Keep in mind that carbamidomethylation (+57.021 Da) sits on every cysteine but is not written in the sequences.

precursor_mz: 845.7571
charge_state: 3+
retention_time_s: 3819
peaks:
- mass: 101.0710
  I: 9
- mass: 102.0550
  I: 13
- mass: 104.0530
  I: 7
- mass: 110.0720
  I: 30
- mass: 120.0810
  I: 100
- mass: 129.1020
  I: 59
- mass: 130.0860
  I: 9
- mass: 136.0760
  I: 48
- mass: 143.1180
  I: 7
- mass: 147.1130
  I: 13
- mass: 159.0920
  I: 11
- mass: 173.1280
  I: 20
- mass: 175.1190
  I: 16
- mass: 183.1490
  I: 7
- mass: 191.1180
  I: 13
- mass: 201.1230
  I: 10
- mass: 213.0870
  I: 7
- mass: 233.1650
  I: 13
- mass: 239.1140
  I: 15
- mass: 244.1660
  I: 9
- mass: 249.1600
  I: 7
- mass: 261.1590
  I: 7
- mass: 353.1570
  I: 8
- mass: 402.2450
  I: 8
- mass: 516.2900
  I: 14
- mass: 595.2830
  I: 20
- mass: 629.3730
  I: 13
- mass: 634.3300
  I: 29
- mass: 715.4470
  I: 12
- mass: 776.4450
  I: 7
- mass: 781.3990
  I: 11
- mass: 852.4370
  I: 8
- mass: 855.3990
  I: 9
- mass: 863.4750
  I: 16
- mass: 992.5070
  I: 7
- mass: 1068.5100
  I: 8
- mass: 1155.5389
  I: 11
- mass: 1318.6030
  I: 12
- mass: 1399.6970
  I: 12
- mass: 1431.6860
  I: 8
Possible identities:
* TVGGK[+27.9949]EDVIWELLNHAQEHFGK [25%]
* something unlisted [75%]
Annotated peaks: 101.0710 = imm. Q, 102.0550 = imm. E, 110.0720 = imm. H, 120.0810 = imm. F, 129.1020 = y1-H2O, 130.0860 = y1-NH3, 147.1130 = y1, 159.0920 = imm. W, 173.1280 = a2, 201.1230 = b2, 852.4370 = y14-H2O²⁺

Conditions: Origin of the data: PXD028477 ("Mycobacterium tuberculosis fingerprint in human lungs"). Species listed for the study: Homo sapiens and Mycobacterium tuberculosis H37Rv. Experimental condition: material: exhaled breath condensate; extract: total protein, trypsin digest. The proteins underwent trypsin digestion. Run on Q Exactive HF-X.